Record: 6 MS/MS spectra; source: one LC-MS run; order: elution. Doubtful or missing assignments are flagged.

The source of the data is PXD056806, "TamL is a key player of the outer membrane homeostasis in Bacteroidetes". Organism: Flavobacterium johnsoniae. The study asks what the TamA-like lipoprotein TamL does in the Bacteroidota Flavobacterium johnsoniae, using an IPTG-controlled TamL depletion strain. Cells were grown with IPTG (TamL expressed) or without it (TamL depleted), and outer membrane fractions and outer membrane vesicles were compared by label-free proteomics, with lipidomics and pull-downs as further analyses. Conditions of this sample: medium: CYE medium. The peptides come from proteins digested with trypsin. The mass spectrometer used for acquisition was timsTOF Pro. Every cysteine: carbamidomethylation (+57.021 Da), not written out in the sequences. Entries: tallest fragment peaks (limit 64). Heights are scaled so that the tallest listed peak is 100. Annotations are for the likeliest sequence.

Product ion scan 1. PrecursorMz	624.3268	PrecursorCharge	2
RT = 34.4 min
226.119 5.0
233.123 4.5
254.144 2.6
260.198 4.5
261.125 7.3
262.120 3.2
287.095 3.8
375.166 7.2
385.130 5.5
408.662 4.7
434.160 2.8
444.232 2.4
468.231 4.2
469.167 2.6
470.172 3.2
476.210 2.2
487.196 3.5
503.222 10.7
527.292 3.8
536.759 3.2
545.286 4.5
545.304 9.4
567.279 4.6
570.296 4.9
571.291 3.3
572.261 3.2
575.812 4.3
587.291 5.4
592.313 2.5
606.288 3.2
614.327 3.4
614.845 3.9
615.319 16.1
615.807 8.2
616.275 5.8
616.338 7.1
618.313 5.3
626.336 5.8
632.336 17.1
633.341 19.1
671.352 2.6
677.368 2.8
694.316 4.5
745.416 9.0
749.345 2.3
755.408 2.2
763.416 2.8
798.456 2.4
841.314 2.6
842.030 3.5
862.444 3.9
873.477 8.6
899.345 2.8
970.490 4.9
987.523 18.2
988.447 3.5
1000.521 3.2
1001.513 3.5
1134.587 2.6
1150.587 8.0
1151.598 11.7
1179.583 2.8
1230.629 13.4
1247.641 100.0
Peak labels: -
Candidate: unassigned

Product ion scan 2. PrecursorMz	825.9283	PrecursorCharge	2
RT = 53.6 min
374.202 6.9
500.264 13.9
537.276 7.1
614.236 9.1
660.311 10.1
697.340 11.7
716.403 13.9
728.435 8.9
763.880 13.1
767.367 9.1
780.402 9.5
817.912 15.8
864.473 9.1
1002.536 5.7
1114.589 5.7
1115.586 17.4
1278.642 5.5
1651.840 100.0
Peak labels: -
Candidate: unassigned

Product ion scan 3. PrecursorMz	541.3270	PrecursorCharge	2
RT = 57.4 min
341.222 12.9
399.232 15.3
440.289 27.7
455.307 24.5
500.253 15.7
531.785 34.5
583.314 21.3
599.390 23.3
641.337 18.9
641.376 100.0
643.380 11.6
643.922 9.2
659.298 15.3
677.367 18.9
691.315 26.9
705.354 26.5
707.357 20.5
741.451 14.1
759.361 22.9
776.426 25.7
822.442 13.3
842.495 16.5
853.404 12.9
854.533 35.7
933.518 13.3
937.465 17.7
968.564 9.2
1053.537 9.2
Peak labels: -
Candidate: unknown

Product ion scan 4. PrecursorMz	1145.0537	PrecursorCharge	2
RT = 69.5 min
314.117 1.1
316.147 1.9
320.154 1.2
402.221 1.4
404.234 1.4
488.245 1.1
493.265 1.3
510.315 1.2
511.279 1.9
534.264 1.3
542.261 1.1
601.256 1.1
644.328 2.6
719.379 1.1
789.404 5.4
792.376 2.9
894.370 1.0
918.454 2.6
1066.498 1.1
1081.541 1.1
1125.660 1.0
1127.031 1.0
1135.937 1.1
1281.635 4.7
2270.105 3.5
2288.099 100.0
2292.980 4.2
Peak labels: -
Candidate: no reliable match

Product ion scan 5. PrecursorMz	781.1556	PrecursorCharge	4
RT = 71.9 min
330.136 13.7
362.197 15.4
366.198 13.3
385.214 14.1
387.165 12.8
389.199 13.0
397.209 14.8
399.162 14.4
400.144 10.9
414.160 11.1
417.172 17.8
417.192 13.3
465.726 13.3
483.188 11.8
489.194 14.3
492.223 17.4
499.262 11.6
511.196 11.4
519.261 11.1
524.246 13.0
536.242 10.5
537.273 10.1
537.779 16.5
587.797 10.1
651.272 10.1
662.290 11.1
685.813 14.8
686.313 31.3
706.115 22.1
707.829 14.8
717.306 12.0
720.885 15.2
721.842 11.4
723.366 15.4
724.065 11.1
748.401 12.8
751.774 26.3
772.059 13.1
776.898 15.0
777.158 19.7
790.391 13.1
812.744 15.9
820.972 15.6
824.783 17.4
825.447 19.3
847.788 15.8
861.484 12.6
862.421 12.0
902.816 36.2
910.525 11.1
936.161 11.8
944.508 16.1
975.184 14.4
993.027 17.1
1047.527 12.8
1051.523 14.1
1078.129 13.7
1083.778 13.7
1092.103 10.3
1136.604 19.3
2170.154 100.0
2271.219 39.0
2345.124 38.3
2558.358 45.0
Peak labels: y20 at 2170.154; y20(3+) at 724.065; y21 at 2271.219; y24 at 2558.358; y26(3+) at 936.161; b4 at 417.172; b6 at 651.272; y18-NH3(2+) at 993.027; b4-H2O at 399.162; b4-NH3 at 400.144; parent-NH3(4+) at 776.898; internal-SSIT at 389.199; internal-PADI at 397.209
Candidate: NSNTFSSITPADIHAGVPSQLLENRPDIK [60%]

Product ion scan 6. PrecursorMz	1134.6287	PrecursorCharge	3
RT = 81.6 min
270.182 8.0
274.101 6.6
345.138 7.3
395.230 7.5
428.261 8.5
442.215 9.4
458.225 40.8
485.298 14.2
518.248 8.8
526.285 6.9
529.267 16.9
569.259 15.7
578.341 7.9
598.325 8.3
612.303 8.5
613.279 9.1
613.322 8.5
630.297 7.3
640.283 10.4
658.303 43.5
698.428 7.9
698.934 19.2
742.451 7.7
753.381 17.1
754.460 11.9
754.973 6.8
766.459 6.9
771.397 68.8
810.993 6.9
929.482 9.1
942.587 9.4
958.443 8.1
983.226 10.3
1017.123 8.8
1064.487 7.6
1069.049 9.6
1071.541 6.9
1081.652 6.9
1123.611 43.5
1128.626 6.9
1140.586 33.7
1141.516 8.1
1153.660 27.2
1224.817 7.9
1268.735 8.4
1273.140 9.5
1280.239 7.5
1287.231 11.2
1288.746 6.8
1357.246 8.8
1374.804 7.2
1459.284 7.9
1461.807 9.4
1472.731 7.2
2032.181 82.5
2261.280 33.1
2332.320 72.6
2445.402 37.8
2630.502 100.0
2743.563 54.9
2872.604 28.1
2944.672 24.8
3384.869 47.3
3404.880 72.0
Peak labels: -
Candidate: unidentified
Part of the spectrum fits: TGDALAELGQLATQPEANIIKLPNISASVPQLK/3 at m/z 1134.29, with b4 at 345.138; b5 at 458.225; b7 at 658.303; y7 at 742.451; b12 at 1140.586; y11 at 1153.660; y19 at 2032.181; y21 at 2261.280; y22 at 2332.320; y23 at 2445.402; y25 at 2630.502; y26 at 2743.563; y27 at 2872.604